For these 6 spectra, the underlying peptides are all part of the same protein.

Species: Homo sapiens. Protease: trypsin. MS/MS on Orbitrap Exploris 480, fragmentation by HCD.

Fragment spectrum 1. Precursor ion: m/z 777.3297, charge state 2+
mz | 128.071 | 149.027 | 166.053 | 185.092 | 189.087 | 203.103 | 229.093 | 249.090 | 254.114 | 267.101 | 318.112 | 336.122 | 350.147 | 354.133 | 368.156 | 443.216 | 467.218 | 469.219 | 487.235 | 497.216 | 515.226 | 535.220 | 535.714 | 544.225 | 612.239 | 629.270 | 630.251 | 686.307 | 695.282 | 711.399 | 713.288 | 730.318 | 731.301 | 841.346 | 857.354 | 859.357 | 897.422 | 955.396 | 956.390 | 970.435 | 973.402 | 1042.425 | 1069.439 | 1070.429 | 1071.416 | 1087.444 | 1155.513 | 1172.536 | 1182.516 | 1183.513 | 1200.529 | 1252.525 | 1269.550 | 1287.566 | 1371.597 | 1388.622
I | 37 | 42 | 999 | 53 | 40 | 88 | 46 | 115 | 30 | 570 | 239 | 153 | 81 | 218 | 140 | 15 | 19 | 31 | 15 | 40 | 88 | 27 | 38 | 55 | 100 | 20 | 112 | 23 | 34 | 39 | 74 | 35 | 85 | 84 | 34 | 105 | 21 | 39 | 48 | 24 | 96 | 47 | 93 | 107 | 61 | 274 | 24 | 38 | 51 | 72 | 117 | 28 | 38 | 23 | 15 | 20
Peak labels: 166.053 = y1 +M(+15.99); 267.101 = y2 +T; 354.133 = y3 +S; 467.218 = y4 +I; 368.156 = b3 +ETH; 515.226 = b4 +F; 630.251 = b5 +D; 731.301 = b6 +T; 859.357 = b7 +Q; 973.402 = b8 +N; 1087.444 = b9 +N; 544.225 = b9^2+; 1200.529 = b10 +I; 1287.566 = b11 +S; 1388.622 = b12 +T; 249.090 = y2-H2O; 336.122 = y3-H2O; 350.147 = b3-H2O; 497.216 = b4-H2O; 612.239 = b5-H2O; 713.288 = b6-H2O; 841.346 = b7-H2O; 955.396 = b8-H2O; 1069.439 = b9-H2O; 535.220 = b9-H2O^2+; 535.714 = b9-NH3^2+; 1182.516 = b10-H2O; 1183.513 = b10-NH3; 1269.550 = b11-H2O; 203.103 = a2; 1172.536 = a10; 189.087 = int ST; 229.093 = int NN
Assignment: ETHFDTQNNISTM(+15.99)
Certainty: 99%

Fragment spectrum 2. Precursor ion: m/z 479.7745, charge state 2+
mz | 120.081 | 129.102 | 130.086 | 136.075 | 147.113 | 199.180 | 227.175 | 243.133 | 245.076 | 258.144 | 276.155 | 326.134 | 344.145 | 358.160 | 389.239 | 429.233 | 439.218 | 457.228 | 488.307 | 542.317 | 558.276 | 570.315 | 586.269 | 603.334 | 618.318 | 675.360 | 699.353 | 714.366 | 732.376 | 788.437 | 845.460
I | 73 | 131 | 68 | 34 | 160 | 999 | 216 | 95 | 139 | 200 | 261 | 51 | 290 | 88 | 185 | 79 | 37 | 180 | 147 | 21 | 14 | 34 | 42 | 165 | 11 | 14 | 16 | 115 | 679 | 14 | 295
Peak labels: 147.113 = y1 +K; 276.155 = y2 +E; 389.239 = y3 +I; 488.307 = y4 +V; 603.334 = y5 +D; 732.376 = y6 +E; 845.460 = y7 +L; 227.175 = b2 +LL; 570.315 = b5 +EDV; 129.102 = y1-H2O; 130.086 = y1-NH3; 258.144 = y2-H2O; 714.366 = y6-H2O; 199.180 = a2; 542.317 = a5; 243.133 = int LE; 245.076 = int ED; 326.134 = int EDV-H2O; 344.145 = int EDV; 358.160 = int LED; 457.228 = int LEDV
Assignment: LLEDVIEK
Certainty: 99%

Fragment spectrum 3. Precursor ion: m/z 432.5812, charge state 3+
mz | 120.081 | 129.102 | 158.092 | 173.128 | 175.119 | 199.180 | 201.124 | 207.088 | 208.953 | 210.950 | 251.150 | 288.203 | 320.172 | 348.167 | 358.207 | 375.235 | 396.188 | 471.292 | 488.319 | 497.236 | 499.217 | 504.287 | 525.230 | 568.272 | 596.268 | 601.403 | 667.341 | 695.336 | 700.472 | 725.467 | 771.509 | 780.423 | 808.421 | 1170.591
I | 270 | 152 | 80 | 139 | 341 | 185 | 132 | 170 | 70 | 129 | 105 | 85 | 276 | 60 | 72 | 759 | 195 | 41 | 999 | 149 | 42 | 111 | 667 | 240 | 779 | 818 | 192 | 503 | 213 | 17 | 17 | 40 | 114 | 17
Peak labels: 175.119 = y1 +R; 288.203 = y2 +I; 375.235 = y3 +S; 488.319 = y4 +L; 601.403 = y5 +L; 700.472 = y6 +V; 771.509 = y7 +A; 396.188 = b4; 525.230 = b5 +E; 596.268 = b6 +A; 695.336 = b7 +V; 808.421 = b8 +L; 158.092 = y1-NH3; 358.207 = y3-NH3; 471.292 = y4-NH3; 497.236 = a5; 568.272 = a6; 667.341 = a7; 780.423 = a8; 173.128 = int LS-CO; 201.124 = int LS; 499.217 = int PSNEA
Assignment: PPSNEAVLLSIR
Certainty: 99%

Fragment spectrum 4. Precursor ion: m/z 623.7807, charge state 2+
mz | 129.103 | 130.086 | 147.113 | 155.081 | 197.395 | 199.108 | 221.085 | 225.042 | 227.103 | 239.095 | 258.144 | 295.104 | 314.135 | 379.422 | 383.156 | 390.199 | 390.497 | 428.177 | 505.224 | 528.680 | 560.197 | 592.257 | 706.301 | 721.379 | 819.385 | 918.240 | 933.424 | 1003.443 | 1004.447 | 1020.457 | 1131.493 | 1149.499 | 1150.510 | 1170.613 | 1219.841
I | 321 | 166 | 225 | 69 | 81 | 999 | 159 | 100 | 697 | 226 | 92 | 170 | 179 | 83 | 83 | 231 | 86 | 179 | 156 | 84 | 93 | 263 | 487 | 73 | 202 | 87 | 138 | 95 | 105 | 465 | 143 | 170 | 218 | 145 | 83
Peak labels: 147.113 = y1 +K; 390.199 = y3 +NE; 505.224 = y4 +D; 592.257 = y5 +S; 706.301 = y6 +N; 819.385 = y7 +I; 933.424 = y8 +N; 1020.457 = y9 +S; 1149.499 = y10 +E; 227.103 = b2 +PE; 314.135 = b3 +S; 428.177 = b4 +N; 129.103 = y1-H2O; 130.086 = y1-NH3; 258.144 = y2-H2O; 1003.443 = y9-NH3; 1131.493 = y10-H2O; 199.108 = a2; 1004.447 = y9-NH3 iso1; 1150.510 = y10 iso1
Assignment: PESNINSDNEK
Certainty: 99%

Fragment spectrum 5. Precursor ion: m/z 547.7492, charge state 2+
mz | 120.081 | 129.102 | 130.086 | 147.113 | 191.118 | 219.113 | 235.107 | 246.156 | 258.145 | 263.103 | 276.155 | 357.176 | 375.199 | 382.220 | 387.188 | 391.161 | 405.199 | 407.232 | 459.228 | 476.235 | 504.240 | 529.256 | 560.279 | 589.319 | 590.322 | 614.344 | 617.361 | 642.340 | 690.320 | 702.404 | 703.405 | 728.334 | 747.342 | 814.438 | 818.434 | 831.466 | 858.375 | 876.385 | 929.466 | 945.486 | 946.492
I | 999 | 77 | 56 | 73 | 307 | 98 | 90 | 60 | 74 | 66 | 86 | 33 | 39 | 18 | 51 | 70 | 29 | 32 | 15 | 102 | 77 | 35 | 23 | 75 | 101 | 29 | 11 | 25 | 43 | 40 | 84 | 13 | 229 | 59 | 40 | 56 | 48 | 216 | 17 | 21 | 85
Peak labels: 246.156 = y2 +AR; 375.199 = y3 +E; 504.240 = y4 +E; 690.320 = y5 +W; 747.342 = y6 +G; 876.385 = y7 +E; 219.113 = b2 +AF; 858.375 = y7-H2O; 191.118 = a2; 120.081 = imm F
Assignment: AFEGWEEAR
Certainty: 99%

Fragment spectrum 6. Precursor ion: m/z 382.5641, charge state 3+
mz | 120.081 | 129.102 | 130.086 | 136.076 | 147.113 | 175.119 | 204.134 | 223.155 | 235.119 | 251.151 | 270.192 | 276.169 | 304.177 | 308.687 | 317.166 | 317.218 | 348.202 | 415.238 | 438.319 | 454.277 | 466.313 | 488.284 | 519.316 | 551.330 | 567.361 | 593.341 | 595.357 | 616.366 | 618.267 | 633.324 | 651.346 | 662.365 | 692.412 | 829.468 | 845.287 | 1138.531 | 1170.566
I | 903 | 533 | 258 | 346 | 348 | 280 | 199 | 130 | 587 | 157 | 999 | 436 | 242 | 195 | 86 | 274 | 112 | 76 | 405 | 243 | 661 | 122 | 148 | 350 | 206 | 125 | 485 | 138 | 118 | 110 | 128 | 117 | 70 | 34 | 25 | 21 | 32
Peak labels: 147.113 = y1 +K; 204.134 = y2 +G; 317.218 = y3 +I; 454.277 = y4 +H; 551.330 = y5 +P; 276.169 = y5^2+; 270.192 = b2 +RL; 466.313 = b4 +PV; 595.357 = b5 +E; 692.412 = b6 +P; 829.468 = b7 +H; 415.238 = b7^2+; 129.102 = y1-H2O; 130.086 = y1-NH3; 662.365 = y6-H2O; 175.119 = b3-H2O^2+; 438.319 = a4; 567.361 = a5; 223.155 = int HI-CO; 235.119 = int PH; 251.151 = int HI; 348.202 = int PHI
Assignment: RLPVEPHIGK
Certainty: 99%

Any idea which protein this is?
ATP-dependent DNA/RNA helicase DHX36 (DHX36, Q9H2U1).

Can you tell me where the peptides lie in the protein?
LLEDVIEK (397-404), ETHFDTQNNISTM (574-586), PPSNEAVLLSIR (661-672), RLPVEPHIGK (695-704), AFEGWEEAR (762-770), PESNINSDNEK (819-829).

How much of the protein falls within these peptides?
They cover 63 of 1008 residues (6%).